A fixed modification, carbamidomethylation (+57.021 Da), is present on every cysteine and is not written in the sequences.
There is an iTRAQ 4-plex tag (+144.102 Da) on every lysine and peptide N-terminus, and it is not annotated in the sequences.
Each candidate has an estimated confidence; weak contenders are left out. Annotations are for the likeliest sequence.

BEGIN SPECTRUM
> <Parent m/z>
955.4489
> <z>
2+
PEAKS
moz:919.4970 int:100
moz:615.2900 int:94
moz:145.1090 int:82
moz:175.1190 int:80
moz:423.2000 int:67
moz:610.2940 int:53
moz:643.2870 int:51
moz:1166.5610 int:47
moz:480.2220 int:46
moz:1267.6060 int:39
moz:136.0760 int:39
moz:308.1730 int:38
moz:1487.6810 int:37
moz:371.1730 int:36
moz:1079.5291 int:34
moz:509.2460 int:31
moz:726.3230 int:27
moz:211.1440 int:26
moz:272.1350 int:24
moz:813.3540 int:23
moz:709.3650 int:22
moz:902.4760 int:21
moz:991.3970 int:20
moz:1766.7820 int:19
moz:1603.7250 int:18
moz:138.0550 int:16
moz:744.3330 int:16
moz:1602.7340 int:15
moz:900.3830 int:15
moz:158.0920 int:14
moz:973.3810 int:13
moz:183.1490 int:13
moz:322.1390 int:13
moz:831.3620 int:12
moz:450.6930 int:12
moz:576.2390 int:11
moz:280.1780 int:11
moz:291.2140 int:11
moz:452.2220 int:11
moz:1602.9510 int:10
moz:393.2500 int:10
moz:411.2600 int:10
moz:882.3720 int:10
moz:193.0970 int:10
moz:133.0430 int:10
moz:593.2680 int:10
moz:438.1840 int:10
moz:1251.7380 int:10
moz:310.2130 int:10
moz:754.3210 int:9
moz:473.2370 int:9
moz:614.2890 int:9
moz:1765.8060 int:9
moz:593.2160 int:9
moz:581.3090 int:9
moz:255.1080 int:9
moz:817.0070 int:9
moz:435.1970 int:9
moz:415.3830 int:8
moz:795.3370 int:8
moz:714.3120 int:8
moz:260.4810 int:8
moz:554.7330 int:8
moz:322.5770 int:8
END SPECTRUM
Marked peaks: y1 +R at 175.12, y3 +YN at 452.22, y4 +G at 509.25, y5 +T at 610.29, y6 +V at 709.37, y8 +PL at 919.50, y9 +C at 1079.53, y10 +S at 1166.56, y11 +T at 1267.61, y13 +GY at 1487.68, y14 +D at 1602.73, b1 +Y at 308.17, b2 +D at 423.20, b3 +G at 480.22, b4 +Y at 643.29, b5 +T at 744.33, b6 +S at 831.36, b7 +C at 991.40, y1-NH3 at 158.09, y2-NH3 at 272.14, y3-NH3 at 435.20, y5-NH3 at 593.27, y8-NH3 at 902.48, b5-H2O at 726.32, b6-H2O at 813.35, b7-H2O at 973.38, b13-H2O at 1603.73, a1 at 280.18, a4 at 615.29, int(PL-CO) at 183.15, int(PL) at 211.14, int(PLV) at 310.21, int(GYT) at 322.14, int(CPL) at 371.17, int(PLVT) at 411.26, imm. C(cam) at 133.04, imm. Y at 136.08, intact tag at 145.11
Best match: YDGYTSCPLVTGYNR
ID confidence: 99%
Molecular formula: C81[13C]3H124N21[15N]O27S
Theoretical neutral mass: 1908.8798 Da
Share of listed intensity explained: 82%
Protein match: Sulfide:quinone oxidoreductase, mitochondrial (Sqor, Q9R112)
Position in protein: 373-387
Protein's organism: Mus musculus
Precursor neutral mass: 1908.883 Da

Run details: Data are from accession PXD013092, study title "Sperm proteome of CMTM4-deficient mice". Organism of origin: Mus musculus. Conditions of this sample: material: sperm; itraq mix: Cmtm4 knockout and wild type. The digestion used trypsin. The instrument used was Q Exactive.